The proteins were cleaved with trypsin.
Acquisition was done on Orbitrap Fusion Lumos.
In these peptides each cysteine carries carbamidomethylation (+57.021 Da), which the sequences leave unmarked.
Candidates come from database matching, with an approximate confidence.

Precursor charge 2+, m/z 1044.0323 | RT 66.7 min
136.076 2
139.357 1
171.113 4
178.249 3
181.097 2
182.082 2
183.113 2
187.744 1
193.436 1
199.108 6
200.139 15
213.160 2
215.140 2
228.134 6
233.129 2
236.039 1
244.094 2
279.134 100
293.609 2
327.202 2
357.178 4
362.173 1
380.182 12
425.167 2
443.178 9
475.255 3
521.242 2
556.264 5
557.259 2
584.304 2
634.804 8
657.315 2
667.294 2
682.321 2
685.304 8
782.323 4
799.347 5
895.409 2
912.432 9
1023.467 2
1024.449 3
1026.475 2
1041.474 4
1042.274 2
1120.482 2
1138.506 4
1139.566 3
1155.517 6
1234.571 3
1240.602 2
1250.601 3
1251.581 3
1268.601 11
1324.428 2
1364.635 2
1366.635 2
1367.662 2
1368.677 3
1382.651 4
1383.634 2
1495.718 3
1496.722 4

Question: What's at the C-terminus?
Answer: Tyrosine (Y)

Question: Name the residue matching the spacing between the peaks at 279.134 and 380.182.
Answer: Between the peaks lies a gap of 101.048, matching threonine (T), for which the residue mass is 101.048.

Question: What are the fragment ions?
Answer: y1 +Y (182.082); y2 +P (279.134); y3 +T (380.182); b2 +NI (228.134); b8 (912.432); b9 +N (1026.475); b10 +L (1139.566); b11 +E (1268.601); b12 +N (1382.651); b13 +L (1495.718); y3-H2O (362.173); y4-H2O (475.255); b8-NH3 (895.409); b11-H2O (1250.601); b11-NH3 (1251.581); b12-H2O (1364.635); a2 (200.139); a11 (1240.602); internal-PT-CO (171.113); internal-PT-H2O (181.097); internal-PT (199.108); internal-LV (213.160); internal-LT (215.140); internal-EN (244.094); internal-NLV (327.202); internal-LEN (357.178); internal-PTED (443.178); internal-PTEDL (556.264); internal-PTEDLE (685.304); imm Y (136.076); b13 isotope (1496.722)

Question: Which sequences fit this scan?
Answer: NIPTEDLENLENLVLTPY, 90% / NIPTEDELNLENLVLTPY, 10%
These differ by one swap of neighbours.